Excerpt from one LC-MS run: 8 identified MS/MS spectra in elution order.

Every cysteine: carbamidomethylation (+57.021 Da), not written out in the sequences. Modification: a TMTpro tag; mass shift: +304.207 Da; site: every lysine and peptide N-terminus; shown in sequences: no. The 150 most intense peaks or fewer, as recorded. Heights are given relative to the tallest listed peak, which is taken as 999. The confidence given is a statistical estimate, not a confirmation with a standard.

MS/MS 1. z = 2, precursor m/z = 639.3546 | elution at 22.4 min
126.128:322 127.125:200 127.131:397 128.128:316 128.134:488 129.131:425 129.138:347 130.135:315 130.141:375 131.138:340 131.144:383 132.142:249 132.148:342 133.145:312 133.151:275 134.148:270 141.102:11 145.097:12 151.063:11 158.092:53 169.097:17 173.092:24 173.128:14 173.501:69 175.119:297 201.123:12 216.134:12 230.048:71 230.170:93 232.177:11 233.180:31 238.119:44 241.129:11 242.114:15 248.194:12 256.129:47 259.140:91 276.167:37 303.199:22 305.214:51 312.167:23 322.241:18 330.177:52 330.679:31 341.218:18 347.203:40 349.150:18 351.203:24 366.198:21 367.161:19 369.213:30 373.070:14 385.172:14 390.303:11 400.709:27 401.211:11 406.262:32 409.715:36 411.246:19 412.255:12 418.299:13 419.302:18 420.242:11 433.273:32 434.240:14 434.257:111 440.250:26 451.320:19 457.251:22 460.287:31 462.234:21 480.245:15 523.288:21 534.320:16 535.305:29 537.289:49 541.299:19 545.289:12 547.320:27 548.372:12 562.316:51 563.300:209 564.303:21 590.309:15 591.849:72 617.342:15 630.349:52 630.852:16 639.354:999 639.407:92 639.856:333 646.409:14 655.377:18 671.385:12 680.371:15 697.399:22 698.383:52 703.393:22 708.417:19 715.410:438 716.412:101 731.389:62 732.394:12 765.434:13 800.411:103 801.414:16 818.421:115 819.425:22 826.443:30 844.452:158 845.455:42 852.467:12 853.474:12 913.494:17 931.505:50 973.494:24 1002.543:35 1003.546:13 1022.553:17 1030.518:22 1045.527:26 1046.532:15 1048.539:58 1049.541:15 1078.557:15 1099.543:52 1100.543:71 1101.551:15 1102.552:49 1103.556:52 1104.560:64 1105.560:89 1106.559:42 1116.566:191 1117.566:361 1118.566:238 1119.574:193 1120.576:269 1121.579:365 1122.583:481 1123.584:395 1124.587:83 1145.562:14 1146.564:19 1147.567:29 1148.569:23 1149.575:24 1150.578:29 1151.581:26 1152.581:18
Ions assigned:
* 175.119 = y1 +R
* 276.167 = y2 +T
* 347.203 = y3 +A
* 460.287 = y4 +L
* 547.320 = y5 +S
* 715.410 = y7 +PA
* 844.452 = y8 +E
* 434.257 = b1 +E
* 563.300 = b2 +E
* 731.389 = b4 +PA
* 818.421 = b5 +S
* 931.505 = b6 +L
* 1002.543 = b7 +A
* 158.092 = y1-NH3
* 259.140 = y2-NH3
* 330.177 = y3-NH3
* 697.399 = y7-H2O
* 698.383 = y7-NH3
* 826.443 = y8-H2O
* 545.289 = b2-H2O
* 800.411 = b5-H2O
* 913.494 = b6-H2O
* 406.262 = a1
* 535.305 = a2
* 703.393 = a4
* 630.349 = parent-H2O++
* 639.354 = parent++
* 238.119 = internal PAS-H2O
* 256.129 = internal PAS
* 369.213 = internal PASL
* 385.172 = internal EPAS
* 440.250 = internal PASLA
* 541.299 = internal PASLAT
* 305.214 = tag ion
* 126.128 = reporter
* 127.125 = reporter
* 127.131 = reporter
* 128.128 = reporter
* 128.134 = reporter
* 129.131 = reporter
* 129.138 = reporter
* 130.135 = reporter
* 130.141 = reporter
* 131.138 = reporter
* 131.144 = reporter
* 132.142 = reporter
* 132.148 = reporter
* 133.145 = reporter
* 133.151 = reporter
* 134.148 = reporter
* 564.303 = b2 isotope
* 630.852 = parent-H2O++ isotope
* 639.856 = parent++ isotope
* 716.412 = y7 isotope
* 732.394 = b4 isotope
* 801.414 = b5-H2O isotope
* 819.425 = b5 isotope
* 845.455 = y8 isotope
* 1003.546 = b7 isotope
Leading candidate: EEPASLATR - 0.99

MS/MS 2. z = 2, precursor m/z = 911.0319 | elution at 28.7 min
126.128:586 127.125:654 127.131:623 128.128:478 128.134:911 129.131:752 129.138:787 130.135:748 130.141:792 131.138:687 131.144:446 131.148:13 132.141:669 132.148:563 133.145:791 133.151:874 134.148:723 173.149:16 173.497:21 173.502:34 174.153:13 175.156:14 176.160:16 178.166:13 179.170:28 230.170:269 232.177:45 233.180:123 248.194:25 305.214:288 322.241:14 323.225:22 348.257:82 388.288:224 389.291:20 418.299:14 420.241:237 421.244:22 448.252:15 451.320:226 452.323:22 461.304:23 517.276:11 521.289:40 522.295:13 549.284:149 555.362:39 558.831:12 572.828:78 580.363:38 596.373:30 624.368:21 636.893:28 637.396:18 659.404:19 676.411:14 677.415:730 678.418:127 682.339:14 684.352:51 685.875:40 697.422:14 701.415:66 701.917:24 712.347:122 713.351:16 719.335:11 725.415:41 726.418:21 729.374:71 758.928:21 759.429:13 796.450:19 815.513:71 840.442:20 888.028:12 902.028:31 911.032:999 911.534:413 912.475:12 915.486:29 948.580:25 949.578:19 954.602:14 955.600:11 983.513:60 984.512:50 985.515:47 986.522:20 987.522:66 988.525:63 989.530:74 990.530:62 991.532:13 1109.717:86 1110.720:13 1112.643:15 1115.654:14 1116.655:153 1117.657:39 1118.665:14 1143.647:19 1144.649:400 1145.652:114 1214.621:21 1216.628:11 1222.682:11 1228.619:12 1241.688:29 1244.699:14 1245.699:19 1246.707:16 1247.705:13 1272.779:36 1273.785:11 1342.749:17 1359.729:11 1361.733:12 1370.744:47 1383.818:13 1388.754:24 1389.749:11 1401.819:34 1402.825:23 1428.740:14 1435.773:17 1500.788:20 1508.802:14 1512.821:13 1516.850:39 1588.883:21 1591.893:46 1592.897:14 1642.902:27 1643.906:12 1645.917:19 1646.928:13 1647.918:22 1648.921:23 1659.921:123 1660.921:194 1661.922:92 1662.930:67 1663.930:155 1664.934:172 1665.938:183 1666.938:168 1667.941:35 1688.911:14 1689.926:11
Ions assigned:
* 451.320 = y1 +K
* 580.363 = y2 +E
* 677.415 = y3 +P
* 1109.717 = y4 +K
* 555.362 = y4++
* 1272.779 = y5 +Y
* 636.893 = y5++
* 1401.819 = y6 +E
* 701.415 = y6++
* 420.241 = b1 +D
* 549.284 = b2 +E
* 712.347 = b3 +Y
* 1144.649 = b4 +K
* 572.828 = b4++
* 1370.744 = b6 +PE
* 685.875 = b6++
* 659.404 = y3-H2O
* 1383.818 = y6-H2O
* 521.289 = a2
* 684.352 = a3
* 1116.655 = a4
* 1342.749 = a6
* 902.028 = parent-H2O++
* 911.032 = parent++
* 596.373 = internal YK
* 725.415 = internal EYK
* 305.214 = tag ion
* 126.128 = reporter
* 127.125 = reporter
* 127.131 = reporter
* 128.128 = reporter
* 128.134 = reporter
* 129.131 = reporter
* 129.138 = reporter
* 130.135 = reporter
* 130.141 = reporter
* 131.138 = reporter
* 131.144 = reporter
* 131.148 = reporter
* 132.141 = reporter
* 132.148 = reporter
* 133.145 = reporter
* 133.151 = reporter
* 134.148 = reporter
* 421.244 = b1 isotope
* 452.323 = y1 isotope
* 522.295 = a2 isotope
* 637.396 = y5++ isotope
* 678.418 = y3 isotope
* 701.917 = y6++ isotope
* 713.351 = b3 isotope
* 726.418 = internal EYK isotope
* 911.534 = parent++ isotope
* 1110.720 = y4 isotope
* 1117.657 = a4 isotope
* 1118.665 = a4 2nd isotope
* 1145.652 = b4 isotope
* 1273.785 = y5 isotope
* 1402.825 = y6 isotope
Leading candidate: DEYKPEK - 0.99

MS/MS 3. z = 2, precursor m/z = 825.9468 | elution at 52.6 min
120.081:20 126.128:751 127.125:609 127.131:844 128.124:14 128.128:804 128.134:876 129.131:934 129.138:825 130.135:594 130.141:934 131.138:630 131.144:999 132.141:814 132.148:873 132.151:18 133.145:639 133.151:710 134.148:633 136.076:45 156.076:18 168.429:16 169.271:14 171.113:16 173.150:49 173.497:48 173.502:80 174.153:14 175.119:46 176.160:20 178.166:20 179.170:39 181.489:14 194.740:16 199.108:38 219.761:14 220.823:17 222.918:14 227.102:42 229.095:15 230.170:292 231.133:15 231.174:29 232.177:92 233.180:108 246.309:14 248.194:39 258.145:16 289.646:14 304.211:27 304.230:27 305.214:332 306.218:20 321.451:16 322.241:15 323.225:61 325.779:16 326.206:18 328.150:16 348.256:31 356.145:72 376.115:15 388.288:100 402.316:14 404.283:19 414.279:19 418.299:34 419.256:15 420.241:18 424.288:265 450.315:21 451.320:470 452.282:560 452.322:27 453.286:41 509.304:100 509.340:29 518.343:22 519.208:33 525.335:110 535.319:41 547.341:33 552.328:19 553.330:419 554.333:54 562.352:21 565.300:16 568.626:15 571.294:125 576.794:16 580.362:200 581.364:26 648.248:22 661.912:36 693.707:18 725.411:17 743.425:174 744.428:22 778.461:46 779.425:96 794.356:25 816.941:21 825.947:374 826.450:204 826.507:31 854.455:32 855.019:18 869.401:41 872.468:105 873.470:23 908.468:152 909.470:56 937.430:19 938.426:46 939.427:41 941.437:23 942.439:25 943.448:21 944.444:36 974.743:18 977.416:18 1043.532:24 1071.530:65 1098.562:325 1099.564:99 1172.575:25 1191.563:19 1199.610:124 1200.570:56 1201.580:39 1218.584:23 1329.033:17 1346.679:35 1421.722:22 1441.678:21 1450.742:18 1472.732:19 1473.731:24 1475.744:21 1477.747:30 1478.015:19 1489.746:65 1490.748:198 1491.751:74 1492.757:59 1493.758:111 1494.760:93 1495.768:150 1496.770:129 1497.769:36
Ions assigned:
* 451.320 = y1 +K
* 580.362 = y2 +E
* 743.425 = y3 +Y
* 872.468 = y4 +E
* 1098.562 = y6 +PE
* 1199.610 = y7 +T
* 452.282 = b1 +F
* 553.330 = b2 +T
* 779.425 = b4 +PE
* 908.468 = b5 +E
* 1071.530 = b6 +Y
* 1200.570 = b7 +E
* 562.352 = y2-H2O
* 725.411 = y3-H2O
* 854.455 = y4-H2O
* 535.319 = b2-H2O
* 424.288 = a1
* 525.335 = a2
* 1043.532 = a6
* 1172.575 = a7
* 816.941 = parent-H2O++
* 825.947 = parent++
* 171.113 = internal TP-CO
* 199.108 = internal TP
* 227.102 = internal PE
* 328.150 = internal TPE
* 356.145 = internal PEE
* 519.208 = internal PEEY
* 648.248 = internal PEEYE
* 120.081 = imm(F)
* 136.076 = imm(Y)
* 305.214 = tag ion
* 126.128 = reporter
* 127.125 = reporter
* 127.131 = reporter
* 128.124 = reporter
* 128.128 = reporter
* 128.134 = reporter
* 129.131 = reporter
* 129.138 = reporter
* 130.135 = reporter
* 130.141 = reporter
* 131.138 = reporter
* 131.144 = reporter
* 132.141 = reporter
* 132.148 = reporter
* 132.151 = reporter
* 133.145 = reporter
* 133.151 = reporter
* 134.148 = reporter
* 306.218 = tag ion isotope
* 452.322 = y1 isotope
* 453.286 = b1 isotope
* 554.333 = b2 isotope
* 581.364 = y2 isotope
* 744.428 = y3 isotope
* 826.450 = parent++ isotope
* 873.470 = y4 isotope
* 909.470 = b5 isotope
* 1099.564 = y6 isotope
* 1201.580 = b7 isotope
Leading candidate: FTPEEYEK - 0.99

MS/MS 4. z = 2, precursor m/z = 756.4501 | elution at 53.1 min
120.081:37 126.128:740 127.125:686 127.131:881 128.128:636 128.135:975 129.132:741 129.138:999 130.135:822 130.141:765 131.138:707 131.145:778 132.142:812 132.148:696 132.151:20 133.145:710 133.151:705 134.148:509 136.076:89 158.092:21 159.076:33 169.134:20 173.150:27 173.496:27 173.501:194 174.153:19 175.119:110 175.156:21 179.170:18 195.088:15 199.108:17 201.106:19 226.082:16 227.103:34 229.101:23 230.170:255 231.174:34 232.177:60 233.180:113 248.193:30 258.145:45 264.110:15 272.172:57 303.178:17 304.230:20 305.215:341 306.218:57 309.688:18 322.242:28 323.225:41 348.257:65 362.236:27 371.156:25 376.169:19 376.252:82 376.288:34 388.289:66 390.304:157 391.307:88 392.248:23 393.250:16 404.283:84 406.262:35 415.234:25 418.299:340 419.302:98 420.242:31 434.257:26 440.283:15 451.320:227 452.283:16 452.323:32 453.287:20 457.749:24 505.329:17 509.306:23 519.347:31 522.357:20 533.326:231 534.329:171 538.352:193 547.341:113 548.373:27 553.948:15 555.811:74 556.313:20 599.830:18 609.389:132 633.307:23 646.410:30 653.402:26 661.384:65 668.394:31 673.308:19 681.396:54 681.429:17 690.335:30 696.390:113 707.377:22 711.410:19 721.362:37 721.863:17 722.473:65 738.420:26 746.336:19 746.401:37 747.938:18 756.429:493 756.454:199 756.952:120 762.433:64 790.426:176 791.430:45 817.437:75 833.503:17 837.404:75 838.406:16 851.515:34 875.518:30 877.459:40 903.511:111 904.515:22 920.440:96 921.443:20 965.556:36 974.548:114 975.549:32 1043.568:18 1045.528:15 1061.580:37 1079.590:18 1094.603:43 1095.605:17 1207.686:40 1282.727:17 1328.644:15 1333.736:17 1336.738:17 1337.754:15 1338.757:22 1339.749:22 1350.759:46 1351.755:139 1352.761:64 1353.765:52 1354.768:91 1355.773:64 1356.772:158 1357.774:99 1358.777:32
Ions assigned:
* 451.320 = y1 +K
* 538.352 = y2 +S
* 609.389 = y3 +A
* 722.473 = y4 +L
* 851.515 = y5 +E
* 965.556 = y6 +N
* 1094.603 = y7 +E
* 418.299 = b1 +L
* 547.341 = b2 +E
* 661.384 = b3 +N
* 790.426 = b4 +E
* 903.511 = b5 +L
* 974.548 = b6 +A
* 1061.580 = b7 +S
* 833.503 = y5-H2O
* 1043.568 = b7-H2O
* 390.304 = a1
* 519.347 = a2
* 762.433 = a4
* 875.518 = a5
* 747.938 = parent-NH3++
* 756.454 = parent++
* 305.215 = tag ion
* 126.128 = reporter
* 127.125 = reporter
* 127.131 = reporter
* 128.128 = reporter
* 128.135 = reporter
* 129.132 = reporter
* 129.138 = reporter
* 130.135 = reporter
* 130.141 = reporter
* 131.138 = reporter
* 131.145 = reporter
* 132.142 = reporter
* 132.148 = reporter
* 132.151 = reporter
* 133.145 = reporter
* 133.151 = reporter
* 134.148 = reporter
* 306.218 = tag ion isotope
* 391.307 = a1 isotope
* 419.302 = b1 isotope
* 452.323 = y1 isotope
* 756.952 = parent++ isotope
* 791.430 = b4 isotope
* 904.515 = b5 isotope
* 975.549 = b6 isotope
* 1095.605 = y7 isotope
Leading candidate: LENELASK - 0.99

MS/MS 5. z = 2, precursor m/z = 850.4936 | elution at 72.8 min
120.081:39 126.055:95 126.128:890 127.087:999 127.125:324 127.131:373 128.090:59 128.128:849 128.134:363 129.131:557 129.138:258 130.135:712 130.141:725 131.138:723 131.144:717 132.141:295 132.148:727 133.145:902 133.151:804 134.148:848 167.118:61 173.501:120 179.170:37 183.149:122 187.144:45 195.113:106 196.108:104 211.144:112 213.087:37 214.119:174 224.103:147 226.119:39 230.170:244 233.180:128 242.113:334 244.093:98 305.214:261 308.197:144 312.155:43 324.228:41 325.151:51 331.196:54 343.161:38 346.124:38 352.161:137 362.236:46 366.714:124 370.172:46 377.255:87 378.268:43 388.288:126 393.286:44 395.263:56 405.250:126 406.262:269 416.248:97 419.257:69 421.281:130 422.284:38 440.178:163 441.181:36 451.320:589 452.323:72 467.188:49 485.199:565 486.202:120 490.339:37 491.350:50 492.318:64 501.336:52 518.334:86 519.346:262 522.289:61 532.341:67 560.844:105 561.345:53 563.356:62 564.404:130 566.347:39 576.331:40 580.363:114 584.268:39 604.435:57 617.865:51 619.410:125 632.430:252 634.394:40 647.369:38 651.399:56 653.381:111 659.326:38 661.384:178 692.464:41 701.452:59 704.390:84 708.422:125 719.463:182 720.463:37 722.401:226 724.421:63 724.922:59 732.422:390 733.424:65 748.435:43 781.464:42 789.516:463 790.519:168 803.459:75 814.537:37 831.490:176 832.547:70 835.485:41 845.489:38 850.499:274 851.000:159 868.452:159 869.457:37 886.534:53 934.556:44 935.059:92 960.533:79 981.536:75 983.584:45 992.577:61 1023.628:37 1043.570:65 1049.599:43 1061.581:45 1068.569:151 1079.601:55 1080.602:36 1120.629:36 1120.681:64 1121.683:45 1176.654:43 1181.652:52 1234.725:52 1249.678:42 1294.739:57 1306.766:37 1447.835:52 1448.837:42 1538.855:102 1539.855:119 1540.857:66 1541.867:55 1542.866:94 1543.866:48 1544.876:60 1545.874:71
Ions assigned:
* 451.320 = y1 +K
* 580.363 = y2 +E
* 651.399 = y3 +A
* 708.422 = y4 +G
* 868.452 = y5 +C
* 981.536 = y6 +L
* 1068.569 = y7 +S
* 1181.652 = y8 +L
* 1294.739 = y9 +L
* 406.262 = b1 +T
* 519.346 = b2 +L
* 632.430 = b3 +L
* 719.463 = b4 +S
* 832.547 = b5 +L
* 992.577 = b6 +C
* 1049.599 = b7 +G
* 1120.629 = b8 +A
* 1249.678 = b9 +E
* 501.336 = b2-H2O
* 701.452 = b4-H2O
* 814.537 = b5-H2O
* 378.268 = a1
* 491.350 = a2
* 604.435 = a3
* 850.499 = parent++
* 305.214 = tag ion
* 126.128 = reporter
* 127.125 = reporter
* 127.131 = reporter
* 128.128 = reporter
* 128.134 = reporter
* 129.131 = reporter
* 129.138 = reporter
* 130.135 = reporter
* 130.141 = reporter
* 131.138 = reporter
* 131.144 = reporter
* 132.141 = reporter
* 132.148 = reporter
* 133.145 = reporter
* 133.151 = reporter
* 134.148 = reporter
* 452.323 = y1 isotope
* 720.463 = b4 isotope
* 851.000 = parent++ isotope
* 869.457 = y5 isotope
Leading candidate: TLLSLCGAEK - 0.90

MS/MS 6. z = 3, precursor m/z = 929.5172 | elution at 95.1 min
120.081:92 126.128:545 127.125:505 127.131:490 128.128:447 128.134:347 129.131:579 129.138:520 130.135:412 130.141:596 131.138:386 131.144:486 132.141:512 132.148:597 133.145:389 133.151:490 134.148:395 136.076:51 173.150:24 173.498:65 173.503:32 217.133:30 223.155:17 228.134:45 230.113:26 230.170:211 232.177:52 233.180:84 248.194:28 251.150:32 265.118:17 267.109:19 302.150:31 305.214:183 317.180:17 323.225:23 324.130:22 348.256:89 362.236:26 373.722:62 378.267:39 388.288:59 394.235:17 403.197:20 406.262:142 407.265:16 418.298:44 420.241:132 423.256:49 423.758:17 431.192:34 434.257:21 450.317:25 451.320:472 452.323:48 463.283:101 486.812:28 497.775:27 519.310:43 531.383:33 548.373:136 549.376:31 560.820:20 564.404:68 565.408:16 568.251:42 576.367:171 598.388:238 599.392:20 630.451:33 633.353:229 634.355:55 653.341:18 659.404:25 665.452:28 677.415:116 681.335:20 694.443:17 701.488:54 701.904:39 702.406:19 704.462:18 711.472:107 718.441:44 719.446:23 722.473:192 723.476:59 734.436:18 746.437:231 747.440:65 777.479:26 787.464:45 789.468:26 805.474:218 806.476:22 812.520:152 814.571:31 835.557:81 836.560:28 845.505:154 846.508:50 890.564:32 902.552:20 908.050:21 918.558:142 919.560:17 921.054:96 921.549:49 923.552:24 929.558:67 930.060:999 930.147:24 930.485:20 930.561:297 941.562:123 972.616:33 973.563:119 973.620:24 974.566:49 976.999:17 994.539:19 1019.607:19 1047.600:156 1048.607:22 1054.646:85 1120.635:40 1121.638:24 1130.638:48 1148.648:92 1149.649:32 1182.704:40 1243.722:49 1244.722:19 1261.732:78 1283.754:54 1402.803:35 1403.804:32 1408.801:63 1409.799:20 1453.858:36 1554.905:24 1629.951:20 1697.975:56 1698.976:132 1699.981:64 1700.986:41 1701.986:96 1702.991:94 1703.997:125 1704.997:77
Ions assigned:
* 451.320 = y1 +K
* 564.404 = y2 +L
* 665.452 = y3 +T
* 722.473 = y4 +G
* 835.557 = y5 +L
* 972.616 = y6 +H
* 486.812 = y6++
* 1402.803 = y10
* 701.904 = y10++
* 420.241 = b1 +D
* 519.310 = b2 +V
* 633.353 = b3 +N
* 746.437 = b4 +I
* 845.505 = b5 +V
* 973.563 = b6 +Q
* 1120.635 = b7 +F
* 704.462 = y4-H2O
* 718.441 = a4
* 302.150 = internal PFG
* 324.130 = internal GEH
* 403.197 = internal TPFG
* 431.192 = internal PFGE
* 568.251 = internal PFGEH
* 681.335 = internal PFGEHL
* 120.081 = imm(F)
* 136.076 = imm(Y)
* 305.214 = tag ion
* 126.128 = reporter
* 127.125 = reporter
* 127.131 = reporter
* 128.128 = reporter
* 128.134 = reporter
* 129.131 = reporter
* 129.138 = reporter
* 130.135 = reporter
* 130.141 = reporter
* 131.138 = reporter
* 131.144 = reporter
* 132.141 = reporter
* 132.148 = reporter
* 133.145 = reporter
* 133.151 = reporter
* 134.148 = reporter
* 452.323 = y1 isotope
* 565.408 = y2 isotope
* 634.355 = b3 isotope
* 702.406 = y10++ isotope
* 719.446 = a4 isotope
* 723.476 = y4 isotope
* 747.440 = b4 isotope
* 836.560 = y5 isotope
* 846.508 = b5 isotope
* 973.620 = y6 isotope
* 974.566 = b6 isotope
* 1121.638 = b7 isotope
* 1403.804 = y10 isotope
Leading candidate: DVNIVQFYTPFGEHLGTLK - 0.99

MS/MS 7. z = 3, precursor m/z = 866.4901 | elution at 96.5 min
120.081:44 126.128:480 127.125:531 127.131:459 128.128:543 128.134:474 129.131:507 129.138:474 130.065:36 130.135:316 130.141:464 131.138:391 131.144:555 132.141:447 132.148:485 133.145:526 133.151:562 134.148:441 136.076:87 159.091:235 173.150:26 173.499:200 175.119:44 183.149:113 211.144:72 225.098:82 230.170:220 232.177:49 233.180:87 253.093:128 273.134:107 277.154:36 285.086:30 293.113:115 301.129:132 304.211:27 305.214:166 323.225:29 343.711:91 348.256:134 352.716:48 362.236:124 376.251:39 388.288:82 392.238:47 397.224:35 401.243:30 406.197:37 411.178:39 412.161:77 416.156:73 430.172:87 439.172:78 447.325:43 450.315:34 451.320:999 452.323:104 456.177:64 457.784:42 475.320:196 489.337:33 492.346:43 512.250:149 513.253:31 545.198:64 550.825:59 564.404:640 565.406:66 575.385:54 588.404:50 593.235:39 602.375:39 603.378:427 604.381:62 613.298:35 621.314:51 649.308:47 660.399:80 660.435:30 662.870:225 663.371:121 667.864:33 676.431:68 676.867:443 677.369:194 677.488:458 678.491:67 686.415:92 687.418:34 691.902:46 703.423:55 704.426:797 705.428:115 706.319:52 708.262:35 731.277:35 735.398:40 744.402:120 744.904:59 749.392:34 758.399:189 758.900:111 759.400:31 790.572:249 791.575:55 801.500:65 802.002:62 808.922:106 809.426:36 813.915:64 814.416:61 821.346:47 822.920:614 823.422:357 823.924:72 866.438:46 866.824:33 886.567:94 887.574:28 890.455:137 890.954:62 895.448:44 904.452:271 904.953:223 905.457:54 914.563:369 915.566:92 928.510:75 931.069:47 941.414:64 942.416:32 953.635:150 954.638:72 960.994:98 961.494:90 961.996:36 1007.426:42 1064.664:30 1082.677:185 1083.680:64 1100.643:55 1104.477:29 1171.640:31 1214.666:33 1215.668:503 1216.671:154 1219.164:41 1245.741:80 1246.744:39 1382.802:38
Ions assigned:
* 451.320 = y1 +K
* 564.404 = y2 +L
* 677.488 = y3 +L
* 790.572 = y4 +L
* 953.635 = y5 +Y
* 1082.677 = y6 +E
* 1245.741 = y7 +Y
* 1382.802 = y8 +H
* 691.902 = y8++
* 362.236 = b1 +G
* 475.320 = b2 +L
* 603.378 = b3 +Q
* 704.426 = b4 +T
* 914.563 = b6 +PI
* 1100.643 = b7 +W
* 1215.668 = b8 +D
* 676.867 = b9++ +H
* 758.399 = b10++ +Y
* 822.920 = b11++ +E
* 904.452 = b12++ +Y
* 960.994 = b13++ +L
* 1064.664 = y6-H2O
* 686.415 = b4-H2O
* 667.864 = b9-H2O++
* 749.392 = b10-H2O++
* 813.915 = b11-H2O++
* 895.448 = b12-H2O++
* 447.325 = a2
* 575.385 = a3
* 676.431 = a4
* 886.567 = a6
* 183.149 = internal PI-CO
* 211.144 = internal PI
* 225.098 = internal DH-CO
* 253.093 = internal DH
* 273.134 = internal HY-CO
* 277.154 = internal YL
* 293.113 = internal YE
* 301.129 = internal HY
* 397.224 = internal PIW
* 406.197 = internal EYL
* 412.161 = internal HYE-H2O
* 416.156 = internal DHY
* 430.172 = internal HYE
* 439.172 = internal WDH
* 456.177 = internal YEY
* 512.250 = internal PIWD
* 545.198 = internal DHYE
* 593.235 = internal HYEY
* 649.308 = internal PIWDH
* 136.076 = imm(Y)
* 159.091 = imm(W)
* 305.214 = tag ion
* 126.128 = reporter
* 127.125 = reporter
* 127.131 = reporter
* 128.128 = reporter
* 128.134 = reporter
* 129.131 = reporter
* 129.138 = reporter
* 130.135 = reporter
* 130.141 = reporter
* 131.138 = reporter
* 131.144 = reporter
* 132.141 = reporter
* 132.148 = reporter
* 133.145 = reporter
* 133.151 = reporter
* 134.148 = reporter
* 452.323 = y1 isotope
* 513.253 = internal PIWD isotope
* 565.406 = y2 isotope
* 604.381 = b3 isotope
* 677.369 = b9++ isotope
* 678.491 = y3 isotope
* 687.418 = b4-H2O isotope
* 705.428 = b4 isotope
* 758.900 = b10++ isotope
* 759.400 = b10++ 2nd isotope
* 791.575 = y4 isotope
* 814.416 = b11-H2O++ isotope
* 823.422 = b11++ isotope
* 823.924 = b11++ 2nd isotope
* 887.574 = a6 isotope
* 904.953 = b12++ isotope
* 905.457 = b12++ 2nd isotope
* 915.566 = b6 isotope
* 954.638 = y5 isotope
* 961.494 = b13++ isotope
* 961.996 = b13++ 2nd isotope
* 1083.680 = y6 isotope
* 1216.671 = b8 isotope
* 1246.744 = y7 isotope
Leading candidate: GLQTPIWDHYEYLLLK - 0.99

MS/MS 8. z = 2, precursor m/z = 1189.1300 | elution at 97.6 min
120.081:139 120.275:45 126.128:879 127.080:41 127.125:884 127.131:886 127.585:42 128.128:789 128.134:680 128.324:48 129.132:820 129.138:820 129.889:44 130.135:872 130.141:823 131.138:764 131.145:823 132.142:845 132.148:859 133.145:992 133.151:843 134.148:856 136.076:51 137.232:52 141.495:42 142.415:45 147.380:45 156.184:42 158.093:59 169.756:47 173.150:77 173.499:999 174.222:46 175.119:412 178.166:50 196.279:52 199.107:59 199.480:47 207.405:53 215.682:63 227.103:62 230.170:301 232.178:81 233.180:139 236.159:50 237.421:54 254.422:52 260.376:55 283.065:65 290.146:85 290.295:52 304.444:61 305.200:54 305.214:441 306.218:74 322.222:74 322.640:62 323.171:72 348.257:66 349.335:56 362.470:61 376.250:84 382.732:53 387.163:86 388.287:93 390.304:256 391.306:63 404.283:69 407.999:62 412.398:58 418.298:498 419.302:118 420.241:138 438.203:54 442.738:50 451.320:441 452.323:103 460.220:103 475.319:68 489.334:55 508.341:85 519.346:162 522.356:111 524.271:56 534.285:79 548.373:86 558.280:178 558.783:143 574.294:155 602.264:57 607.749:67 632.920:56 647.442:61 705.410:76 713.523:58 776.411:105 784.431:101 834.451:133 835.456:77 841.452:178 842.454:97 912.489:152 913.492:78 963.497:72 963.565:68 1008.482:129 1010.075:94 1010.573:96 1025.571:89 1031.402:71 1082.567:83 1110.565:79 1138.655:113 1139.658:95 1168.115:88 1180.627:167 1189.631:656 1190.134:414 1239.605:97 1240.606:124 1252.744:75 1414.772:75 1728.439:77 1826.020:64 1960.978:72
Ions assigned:
* 175.119 = y1 +R
* 290.146 = y2 +D
* 574.294 = y5 +GLN
* 784.431 = y7 +PL
* 841.452 = y8 +G
* 912.489 = y9 +A
* 1025.571 = y10 +L
* 1138.655 = y11 +L
* 1414.772 = y13 +FE
* 418.298 = b1 +L
* 519.346 = b2 +T
* 705.410 = b4 +GE
* 834.451 = b5 +E
* 963.497 = b6 +E
* 1110.565 = b7 +F
* 1239.605 = b8 +E
* 158.093 = y1-NH3
* 387.163 = y3-NH3
* 390.304 = a1
* 548.373 = a3
* 1082.567 = a7
* 1180.627 = parent-NH3++
* 120.081 = imm(F)
* 305.214 = tag ion
* 126.128 = reporter
* 127.125 = reporter
* 127.131 = reporter
* 128.128 = reporter
* 128.134 = reporter
* 129.132 = reporter
* 129.138 = reporter
* 130.135 = reporter
* 130.141 = reporter
* 131.138 = reporter
* 131.145 = reporter
* 132.142 = reporter
* 132.148 = reporter
* 133.145 = reporter
* 133.151 = reporter
* 134.148 = reporter
* 306.218 = tag ion isotope
* 391.306 = a1 isotope
* 419.302 = b1 isotope
* 835.456 = b5 isotope
* 842.454 = y8 isotope
* 913.492 = y9 isotope
* 1139.658 = y11 isotope
* 1240.606 = b8 isotope
Leading candidate: LTGEEEFELLAGPLGLNDR - 0.99

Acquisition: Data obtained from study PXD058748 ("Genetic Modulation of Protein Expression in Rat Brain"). The sample was obtained from Rattus norvegicus. Brain proteomes of two parental rat strains and 29 HXB/BXH recombinant inbred strains were profiled by TMT-based proteomics to map genetic regulation of protein expression. Runs are fractions of pooled TMT-labelled samples, so individual strains are mixed within each run. Sample details: material: whole brain. Protease: trypsin. Acquisition details: instrument Orbitrap Fusion, fragmentation HCD.